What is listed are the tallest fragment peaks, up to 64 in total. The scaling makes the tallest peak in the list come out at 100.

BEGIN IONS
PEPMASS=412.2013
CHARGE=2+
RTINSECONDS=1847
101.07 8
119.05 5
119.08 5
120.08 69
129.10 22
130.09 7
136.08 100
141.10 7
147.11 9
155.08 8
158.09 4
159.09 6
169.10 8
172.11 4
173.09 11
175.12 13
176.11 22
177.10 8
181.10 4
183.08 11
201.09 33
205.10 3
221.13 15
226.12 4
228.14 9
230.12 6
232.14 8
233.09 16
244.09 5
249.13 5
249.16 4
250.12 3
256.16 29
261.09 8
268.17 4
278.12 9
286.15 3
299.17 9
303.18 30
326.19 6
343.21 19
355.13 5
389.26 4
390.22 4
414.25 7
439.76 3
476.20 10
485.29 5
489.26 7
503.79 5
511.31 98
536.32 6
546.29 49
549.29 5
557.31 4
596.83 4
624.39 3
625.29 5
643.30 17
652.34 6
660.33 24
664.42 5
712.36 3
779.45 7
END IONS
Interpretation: YNGWAGR, almost certain
Modifications: none
Formula: C37H50N12O10
Monoisotopic mass: 822.3773 Da
Precursor error: +13.1 ppm
Share of listed intensity explained: 33%
Bond coverage: 6 of 6
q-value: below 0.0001
Order not fixed by the main ion series: none
Peak labels:
136.08	imm Y
546.29	y5
303.18	y3
660.33	y6
643.30	y6-NH3
175.12	y1
278.12	b2
232.14	y2
261.09	b2-NH3
489.26	y4
159.09	imm W
158.09	y1-NH3
250.12	a2
286.15	y3-NH3

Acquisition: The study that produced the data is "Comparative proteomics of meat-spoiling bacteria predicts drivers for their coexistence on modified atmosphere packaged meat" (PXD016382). Recorded for this sample: material: bacterial cells; medium: meat simulation medium; time: exponential growth phase. Proteolysis: trypsin. Instrument and fragmentation method: Q Exactive HF-X, HCD.